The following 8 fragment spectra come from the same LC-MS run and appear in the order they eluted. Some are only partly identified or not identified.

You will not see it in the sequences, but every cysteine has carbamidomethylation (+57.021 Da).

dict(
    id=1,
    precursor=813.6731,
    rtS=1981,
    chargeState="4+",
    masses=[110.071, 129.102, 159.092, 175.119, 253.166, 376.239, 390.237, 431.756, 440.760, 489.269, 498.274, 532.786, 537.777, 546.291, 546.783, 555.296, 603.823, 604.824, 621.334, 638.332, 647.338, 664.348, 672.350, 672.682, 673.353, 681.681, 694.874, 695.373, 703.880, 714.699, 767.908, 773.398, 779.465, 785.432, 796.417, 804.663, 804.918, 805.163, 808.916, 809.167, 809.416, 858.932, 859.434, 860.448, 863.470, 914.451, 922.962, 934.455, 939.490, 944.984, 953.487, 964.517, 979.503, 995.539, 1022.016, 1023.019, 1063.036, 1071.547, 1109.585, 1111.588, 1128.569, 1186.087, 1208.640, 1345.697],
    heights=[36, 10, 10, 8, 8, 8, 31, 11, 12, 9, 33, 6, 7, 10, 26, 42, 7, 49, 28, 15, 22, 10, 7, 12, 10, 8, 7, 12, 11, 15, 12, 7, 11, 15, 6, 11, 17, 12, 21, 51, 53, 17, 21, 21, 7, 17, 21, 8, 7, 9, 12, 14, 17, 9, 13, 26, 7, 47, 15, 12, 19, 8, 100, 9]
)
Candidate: IRKPFHTDNPSIQGQWHPFTNKPTTFR at M+1 (prob. 99%)
Molecular formula: C149H220N44O39; Source protein: Large ribosomal subunit protein mL43 (MRPL43, Q8N983)
Ion assignments:
m/z 1208.640: y10
m/z 809.416: prec-NH3(4+) M+1
m/z 809.167: prec-NH3(4+)
m/z 604.824: y10(2+)
m/z 1071.547: y18(2+)
m/z 555.296: b9(2+)
m/z 110.071: imm. H
m/z 498.274: b8(2+)
m/z 390.237: b6(2+)
m/z 621.334: y5
m/z 546.783: b9-NH3(2+)
m/z 1023.019: y17(2+)
m/z 647.338: b11(2+)
m/z 860.448: b15(2+)
m/z 808.916: prec-H2O(4+)
m/z 859.434: y14(2+) M+1
m/z 922.962: y15(2+)
m/z 1128.569: y19(2+)
m/z 914.451: y15-NH3(2+)
m/z 858.932: y14(2+)
m/z 979.503: y16(2+)
m/z 1109.585: b9
m/z 638.332: b11-H2O(2+)
m/z 714.699: y18(3+)
m/z 964.517: y8
m/z 1022.016: b17(2+)
m/z 953.487: b16(2+)
m/z 440.760: b7(2+)
m/z 767.908: b13(2+)
m/z 1111.588: y9
m/z 695.373: b12-H2O(2+) M+1
m/z 703.880: b12(2+)
m/z 779.465: b6
m/z 431.756: b7-H2O(2+)
m/z 546.291: b9-H2O(2+)
m/z 673.353: y11(2+)
m/z 159.092: imm. W
m/z 664.348: y11-H2O(2+)
m/z 1345.697: y11
m/z 995.539: b8
m/z 489.269: b8-H2O(2+)
m/z 253.166: b2-NH3
m/z 1186.087: y20(2+)
m/z 681.681: b17(3+)
m/z 175.119: y1
m/z 603.823: b10(2+)
m/z 863.470: y7
m/z 694.874: b12-H2O(2+)
m/z 1063.036: y18-NH3(2+)
m/z 796.417: b14(2+)

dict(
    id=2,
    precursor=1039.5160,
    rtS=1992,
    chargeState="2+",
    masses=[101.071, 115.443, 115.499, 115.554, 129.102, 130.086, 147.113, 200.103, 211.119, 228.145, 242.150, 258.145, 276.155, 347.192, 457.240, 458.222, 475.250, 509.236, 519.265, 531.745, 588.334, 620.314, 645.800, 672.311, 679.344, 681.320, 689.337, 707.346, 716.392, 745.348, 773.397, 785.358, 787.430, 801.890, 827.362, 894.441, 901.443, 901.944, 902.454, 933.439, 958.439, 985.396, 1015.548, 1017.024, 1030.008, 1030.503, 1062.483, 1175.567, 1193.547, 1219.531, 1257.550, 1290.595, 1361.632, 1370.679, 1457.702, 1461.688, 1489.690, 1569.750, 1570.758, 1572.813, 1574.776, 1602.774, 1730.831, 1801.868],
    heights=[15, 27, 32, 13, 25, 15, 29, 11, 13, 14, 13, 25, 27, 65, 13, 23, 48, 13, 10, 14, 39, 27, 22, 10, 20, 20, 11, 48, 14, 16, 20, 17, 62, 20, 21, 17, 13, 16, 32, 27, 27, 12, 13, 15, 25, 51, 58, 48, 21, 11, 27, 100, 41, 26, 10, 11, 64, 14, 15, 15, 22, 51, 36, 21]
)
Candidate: ARQYTSPEEIDAQLQAEK at M+1 (prob. 99%)
Molecular formula: C88H141N25O33; Source protein: 28 kDa heat- and acid-stable phosphoprotein (PDAP1, Q13442)
Ion assignments:
m/z 1290.595: b11
m/z 347.192: y3
m/z 1489.690: b13
m/z 787.430: y7
m/z 1062.483: b9
m/z 1030.503: prec-NH3(2+)
m/z 1602.774: b14
m/z 475.250: y4
m/z 707.346: b6
m/z 1175.567: b10
m/z 1361.632: b12
m/z 588.334: y5
m/z 1730.831: b15
m/z 902.454: y8
m/z 147.113: y1
m/z 620.314: b5
m/z 933.439: b8
m/z 276.155: y2
m/z 1370.679: y12
m/z 1030.008: prec-H2O(2+)
m/z 129.102: y1-H2O
m/z 258.145: y2-H2O
m/z 458.222: y4-NH3
m/z 1574.776: a14
m/z 645.800: b11(2+)
m/z 1801.868: b16
m/z 801.890: b14(2+)
m/z 681.320: b12(2+)
m/z 901.944: b16(2+) M+1
m/z 745.348: b13(2+)
m/z 101.071: imm. Q
m/z 130.086: y1-NH3
m/z 716.392: y6
m/z 531.745: b9(2+)
m/z 228.145: b2
m/z 242.150: QL internal
m/z 457.240: y4-H2O
m/z 901.443: b16(2+)
m/z 1015.548: y9
m/z 211.119: b2-NH3
m/z 1461.688: a13
m/z 200.103: AQ internal
m/z 689.337: b6-H2O
m/z 519.265: b4
m/z 672.311: b12-H2O(2+)
m/z 1457.702: y13

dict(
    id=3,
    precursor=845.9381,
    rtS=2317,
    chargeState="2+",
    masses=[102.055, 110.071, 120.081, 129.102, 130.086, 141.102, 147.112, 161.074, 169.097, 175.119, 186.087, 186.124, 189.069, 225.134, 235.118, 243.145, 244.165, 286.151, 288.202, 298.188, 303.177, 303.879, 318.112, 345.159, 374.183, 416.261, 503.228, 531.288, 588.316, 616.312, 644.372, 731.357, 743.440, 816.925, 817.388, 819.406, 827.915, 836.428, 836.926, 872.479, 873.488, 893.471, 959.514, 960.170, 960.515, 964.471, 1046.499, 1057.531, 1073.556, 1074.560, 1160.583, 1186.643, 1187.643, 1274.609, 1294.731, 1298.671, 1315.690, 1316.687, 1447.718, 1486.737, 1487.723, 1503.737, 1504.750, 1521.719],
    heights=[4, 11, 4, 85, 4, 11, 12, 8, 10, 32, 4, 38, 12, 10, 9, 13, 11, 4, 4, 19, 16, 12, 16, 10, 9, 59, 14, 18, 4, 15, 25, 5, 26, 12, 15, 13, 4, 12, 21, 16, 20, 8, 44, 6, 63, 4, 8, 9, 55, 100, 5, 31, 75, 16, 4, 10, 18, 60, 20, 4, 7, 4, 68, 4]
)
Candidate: GKGMELNSEVLDIQR at M+2 (prob. 85%); or GKGMELN[+0.9840]SEVLDIQR at M+1 (prob. 15%)
The extra dalton could be deamidation or an isotope peak.
Molecular formula: C70H121N21O25S; Source protein: Nebulette (NEBL, O76041)
Ion assignments (top candidate):
m/z 1074.560: y9 M+1
m/z 1187.643: y10 M+1
m/z 1504.750: y13 M+1
m/z 960.515: y8 M+1
m/z 1316.687: y11 M+1
m/z 416.261: y3
m/z 1073.556: y9
m/z 959.514: y8
m/z 186.124: b2
m/z 175.119: y1
m/z 1186.643: y10
m/z 743.440: y6
m/z 644.372: y5
m/z 836.926: prec-NH3(2+) M+1
m/z 873.488: y7 M+1
m/z 531.288: y4
m/z 1315.690: y11
m/z 872.479: y7
m/z 318.112: GME internal
m/z 303.177: y2
m/z 616.312: b6
m/z 817.388: b8
m/z 503.228: b5
m/z 243.145: b3
m/z 836.428: prec-NH3(2+)
m/z 169.097: b2-NH3
m/z 225.134: b3-H2O
m/z 374.183: b4
m/z 286.151: y2-NH3
m/z 102.055: imm. E
m/z 588.316: a6
m/z 1503.737: y13

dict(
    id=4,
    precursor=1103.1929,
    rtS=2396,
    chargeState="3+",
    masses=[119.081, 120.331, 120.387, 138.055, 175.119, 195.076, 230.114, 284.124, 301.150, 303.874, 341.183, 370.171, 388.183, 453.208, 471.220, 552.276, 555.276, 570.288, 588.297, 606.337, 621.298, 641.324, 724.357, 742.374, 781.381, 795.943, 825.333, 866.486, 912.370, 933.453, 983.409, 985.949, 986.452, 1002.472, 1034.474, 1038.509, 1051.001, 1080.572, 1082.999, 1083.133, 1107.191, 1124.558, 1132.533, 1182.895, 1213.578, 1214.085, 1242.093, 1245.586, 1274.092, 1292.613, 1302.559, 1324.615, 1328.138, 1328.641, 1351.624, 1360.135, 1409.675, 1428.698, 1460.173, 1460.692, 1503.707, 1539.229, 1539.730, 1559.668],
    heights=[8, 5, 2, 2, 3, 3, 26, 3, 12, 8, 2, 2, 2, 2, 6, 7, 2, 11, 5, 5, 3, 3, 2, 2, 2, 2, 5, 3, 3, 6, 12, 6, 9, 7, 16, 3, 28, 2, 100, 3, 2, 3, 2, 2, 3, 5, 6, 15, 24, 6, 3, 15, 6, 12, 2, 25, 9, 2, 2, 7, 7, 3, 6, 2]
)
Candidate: TQASTVATGPEVPPPWKQEGYVASSSEAEM[+15.9949]R at M+1 (prob. 99%)
Molecular formula: C142H220N38O51S; Source protein: Titin (TTN, Q8WZ42)
Ion assignments:
m/z 1082.999: y19(2+)
m/z 1051.001: y19-CH4SO(2+)
m/z 230.114: b2
m/z 1360.135: y25(2+)
m/z 1274.092: y23(2+)
m/z 1034.474: y18(2+)
m/z 1324.615: y24(2+)
m/z 1245.586: y22(2+)
m/z 1328.641: b26(2+)
m/z 301.150: b3
m/z 983.409: y9
m/z 570.288: b6-H2O
m/z 986.452: y17(2+) M+1
m/z 1409.675: y26(2+)
m/z 1002.472: y18-CH4SO(2+)
m/z 1503.707: y28(2+)
m/z 1539.730: y29(2+) M+1
m/z 1328.138: y25-CH4SO(2+)
m/z 1292.613: y24-CH4SO(2+)
m/z 1242.093: y23-CH4SO(2+)
m/z 471.220: b5-H2O
m/z 985.949: y17(2+)
m/z 1214.085: y22-CH4SO(2+) M+1
m/z 588.297: b6
m/z 606.337: PPPWK internal
m/z 825.333: y7
m/z 1213.578: y22-CH4SO(2+)
m/z 1302.559: y12
m/z 912.370: y8
m/z 641.324: b7-H2O
m/z 284.124: b3-NH3
m/z 175.119: y1
m/z 1539.229: y29(2+)
m/z 1124.558: b12-H2O
m/z 1428.698: b28(2+)
m/z 742.374: b8-H2O
m/z 1351.624: y25-NH3(2+)
m/z 388.183: b4
m/z 1559.668: y14
m/z 370.171: b4-H2O
m/z 1132.533: y20(2+)

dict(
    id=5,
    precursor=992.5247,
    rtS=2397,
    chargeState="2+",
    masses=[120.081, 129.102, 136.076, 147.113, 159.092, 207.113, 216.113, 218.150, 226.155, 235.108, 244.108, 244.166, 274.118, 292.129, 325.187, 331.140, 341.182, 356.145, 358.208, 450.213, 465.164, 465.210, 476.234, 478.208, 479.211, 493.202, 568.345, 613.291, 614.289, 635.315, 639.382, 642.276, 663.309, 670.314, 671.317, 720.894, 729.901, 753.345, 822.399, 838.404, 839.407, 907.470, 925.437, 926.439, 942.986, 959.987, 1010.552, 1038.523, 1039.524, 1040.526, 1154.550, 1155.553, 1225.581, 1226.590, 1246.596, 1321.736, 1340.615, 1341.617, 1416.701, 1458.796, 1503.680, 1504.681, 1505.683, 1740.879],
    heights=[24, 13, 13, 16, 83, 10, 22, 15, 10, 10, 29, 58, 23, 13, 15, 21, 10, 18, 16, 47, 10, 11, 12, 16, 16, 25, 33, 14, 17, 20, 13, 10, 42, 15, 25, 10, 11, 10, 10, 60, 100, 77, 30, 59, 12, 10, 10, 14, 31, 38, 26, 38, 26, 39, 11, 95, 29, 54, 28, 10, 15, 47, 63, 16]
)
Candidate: VAPEEHPTLLT[+27.9949]EAPLNPK (prob. 80%); or VAPEEHPT[+27.9949]LLTEAPLNPK (prob. 5%)
Localization is not certain.
Ion assignments (top candidate):
m/z 1321.736: y12
m/z 907.470: y16(2+)
m/z 244.166: y2
m/z 663.309: b6
m/z 568.345: y5
m/z 1416.701: b13
m/z 493.202: PEEH internal
m/z 635.315: a6
m/z 356.145: PEE internal
m/z 358.208: y3
m/z 147.113: y1
m/z 1740.879: b16
m/z 325.187: PLN internal
m/z 129.102: y1-H2O
m/z 639.382: y6
m/z 942.986: y17(2+)
m/z 465.210: EHPT internal
m/z 729.901: y13(2+)
m/z 341.182: y3-NH3
m/z 1010.552: y9
m/z 720.894: y13-H2O(2+)
m/z 226.155: y2-H2O
m/z 1458.796: y13

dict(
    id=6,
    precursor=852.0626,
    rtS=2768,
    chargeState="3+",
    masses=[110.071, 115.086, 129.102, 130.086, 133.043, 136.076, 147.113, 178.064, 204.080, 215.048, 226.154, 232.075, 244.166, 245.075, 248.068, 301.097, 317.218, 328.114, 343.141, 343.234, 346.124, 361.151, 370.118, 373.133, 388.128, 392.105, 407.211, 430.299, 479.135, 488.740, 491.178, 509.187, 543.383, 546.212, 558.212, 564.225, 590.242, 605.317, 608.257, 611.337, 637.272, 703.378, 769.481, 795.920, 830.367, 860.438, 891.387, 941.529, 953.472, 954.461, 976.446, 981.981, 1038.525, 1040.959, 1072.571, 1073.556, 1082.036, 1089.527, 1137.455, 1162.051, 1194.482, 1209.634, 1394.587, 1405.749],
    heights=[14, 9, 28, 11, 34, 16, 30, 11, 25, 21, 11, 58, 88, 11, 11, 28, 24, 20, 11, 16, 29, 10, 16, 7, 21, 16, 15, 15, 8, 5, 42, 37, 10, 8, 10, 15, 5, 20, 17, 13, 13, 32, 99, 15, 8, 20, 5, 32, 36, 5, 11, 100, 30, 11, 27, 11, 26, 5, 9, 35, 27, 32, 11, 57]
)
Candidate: ACCSLGGEQ[+0.9840]GQPVHMGDPELLGIK (prob. 95%)
Molecular formula: C106H172N30O37S3; Precursor mass error: -0.1 ppm; Source protein: D-glutamate cyclase, mitochondrial (DGLUCY, Q7Z3D6)
Ion assignments:
m/z 981.981: y19(2+)
m/z 769.481: y7
m/z 232.075: b2
m/z 1405.749: y13
m/z 953.472: y18(2+)
m/z 1162.051: y22(2+)
m/z 133.043: imm. C(cam)
m/z 1209.634: y11
m/z 941.529: y9
m/z 703.378: y13(2+)
m/z 147.113: y1
m/z 1038.525: y20(2+)
m/z 129.102: y1-H2O
m/z 1072.571: y10
m/z 1082.036: y21(2+)
m/z 204.080: a2
m/z 317.218: y3
m/z 860.438: y16(2+)
m/z 605.317: y11(2+)
m/z 392.105: b3
m/z 795.920: y15(2+)
m/z 430.299: y4
m/z 110.071: imm. H
m/z 637.272: PVHMGD internal
m/z 343.141: CSL-H2O internal
m/z 130.086: y1-NH3
m/z 248.068: CS internal
m/z 543.383: y5
m/z 361.151: CSL internal
m/z 479.135: b4
m/z 373.133: GGEQ[+0.9840] internal

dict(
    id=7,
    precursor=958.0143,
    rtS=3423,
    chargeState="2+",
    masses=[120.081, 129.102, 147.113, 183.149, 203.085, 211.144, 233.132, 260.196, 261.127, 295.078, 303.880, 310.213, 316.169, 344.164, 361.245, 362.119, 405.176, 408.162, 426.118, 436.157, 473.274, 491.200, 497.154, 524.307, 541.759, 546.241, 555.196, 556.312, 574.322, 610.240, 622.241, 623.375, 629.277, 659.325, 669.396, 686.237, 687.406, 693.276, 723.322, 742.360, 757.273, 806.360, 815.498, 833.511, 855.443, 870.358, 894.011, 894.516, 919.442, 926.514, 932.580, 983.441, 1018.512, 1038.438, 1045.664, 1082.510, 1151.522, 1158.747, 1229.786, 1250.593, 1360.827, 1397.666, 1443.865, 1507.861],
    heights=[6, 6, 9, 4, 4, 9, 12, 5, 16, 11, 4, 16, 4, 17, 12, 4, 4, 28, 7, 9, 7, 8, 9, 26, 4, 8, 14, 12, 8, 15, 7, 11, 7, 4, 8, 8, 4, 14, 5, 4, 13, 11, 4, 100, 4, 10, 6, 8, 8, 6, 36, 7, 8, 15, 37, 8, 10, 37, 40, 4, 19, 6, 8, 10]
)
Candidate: MLM[+31.9898]M[+15.9949]MALLVPLVYTIK (prob. 70%); or M[+31.9898]LMM[+15.9949]MALLVPLVYTIK (prob. 15%)
Localization is not certain.
Source protein: Cytochrome c1, heme protein, mitochondrial (CYC1, P08574)
Ion assignments (top candidate):
m/z 833.511: y7
m/z 1229.786: y11
m/z 1158.747: y10
m/z 1045.664: y9
m/z 932.580: y8
m/z 408.162: b3
m/z 524.307: y4
m/z 1360.827: y12
m/z 310.213: LVP internal
m/z 555.196: b4
m/z 693.276: b6-CH4SO
m/z 757.273: b6
m/z 361.245: y3
m/z 806.360: b7-CH4SO
m/z 623.375: y5
m/z 870.358: b7
m/z 1507.861: y13
m/z 147.113: y1
m/z 211.144: PL internal
m/z 1082.510: b9
m/z 574.322: PLVYT internal
m/z 1018.512: b9-CH4SO
m/z 686.237: b5
m/z 919.442: b8-CH4SO
m/z 1443.865: y13-CH4SO
m/z 491.200: b4-CH4SO
m/z 983.441: b8
m/z 622.241: b5-CH4SO
m/z 473.274: PLVY internal
m/z 129.102: y1-H2O
m/z 260.196: y2
m/z 687.406: PLVYTI internal
m/z 815.498: y7-H2O
m/z 203.085: MA internal
m/z 316.169: MAL internal
m/z 183.149: PL-CO internal

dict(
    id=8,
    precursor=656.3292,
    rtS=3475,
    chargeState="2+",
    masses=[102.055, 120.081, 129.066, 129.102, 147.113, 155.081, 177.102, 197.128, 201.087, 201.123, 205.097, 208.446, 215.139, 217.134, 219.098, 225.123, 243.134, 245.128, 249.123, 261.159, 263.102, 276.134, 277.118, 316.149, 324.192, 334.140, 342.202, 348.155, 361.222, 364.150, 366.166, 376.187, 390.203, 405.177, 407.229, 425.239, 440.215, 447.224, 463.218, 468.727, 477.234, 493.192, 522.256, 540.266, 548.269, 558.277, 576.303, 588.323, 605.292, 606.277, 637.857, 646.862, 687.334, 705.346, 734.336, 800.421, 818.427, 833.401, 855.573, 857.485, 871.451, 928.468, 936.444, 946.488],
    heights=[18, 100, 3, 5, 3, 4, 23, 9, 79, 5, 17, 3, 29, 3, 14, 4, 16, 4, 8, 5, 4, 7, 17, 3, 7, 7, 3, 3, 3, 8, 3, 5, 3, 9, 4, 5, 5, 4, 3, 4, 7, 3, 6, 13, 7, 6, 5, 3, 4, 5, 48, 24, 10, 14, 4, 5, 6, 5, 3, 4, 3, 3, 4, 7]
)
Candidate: EIVTN[+0.9840]FLAGFEA (prob. 99%)
Molecular formula: C61H90N12O20; Precursor mass error: +3.4 ppm; Source protein: ATP synthase F(1) complex subunit alpha, mitochondrial (ATP5F1A, P25705)
Ion assignments:
m/z 120.081: imm. F
m/z 201.087: y2-H2O
m/z 215.139: a2
m/z 177.102: GF-CO internal
m/z 102.055: a1
m/z 277.118: FE internal
m/z 205.097: GF internal
m/z 243.134: b2
m/z 219.098: y2
m/z 705.346: b6
m/z 540.266: b5-H2O
m/z 687.334: b6-H2O
m/z 405.177: y4-H2O
m/z 364.150: TN[+0.9840]F internal
m/z 249.123: FE-CO internal
m/z 334.140: GFE internal
m/z 477.234: TN[+0.9840]FL internal
m/z 276.134: AGF internal
m/z 324.192: b3-H2O
m/z 946.488: b9
m/z 818.427: b7
m/z 558.277: b5
m/z 800.421: b7-H2O
m/z 425.239: b4-H2O
m/z 376.187: N[+0.9840]FL internal
m/z 201.123: VT internal
m/z 261.159: FL internal
m/z 447.224: N[+0.9840]FLA internal
m/z 263.102: N[+0.9840]F internal
m/z 225.123: b2-H2O
m/z 129.066: AG internal
m/z 316.149: VTN[+0.9840] internal
m/z 342.202: b3
m/z 871.451: b8-H2O
m/z 463.218: VTN[+0.9840]F internal
m/z 366.166: y3
m/z 348.155: y3-H2O

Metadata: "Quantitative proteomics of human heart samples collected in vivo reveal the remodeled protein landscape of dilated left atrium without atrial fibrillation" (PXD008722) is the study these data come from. The sample is from Homo sapiens. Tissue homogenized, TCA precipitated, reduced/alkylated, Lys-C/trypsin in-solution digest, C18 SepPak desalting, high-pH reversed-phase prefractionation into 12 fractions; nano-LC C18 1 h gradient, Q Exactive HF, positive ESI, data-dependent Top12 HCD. Experimental condition: material: right atrium biopsy; clinical group: mitral valve regurgitation; fraction: 7. Enzyme: trypsin. How were the ions fragmented? By HCD.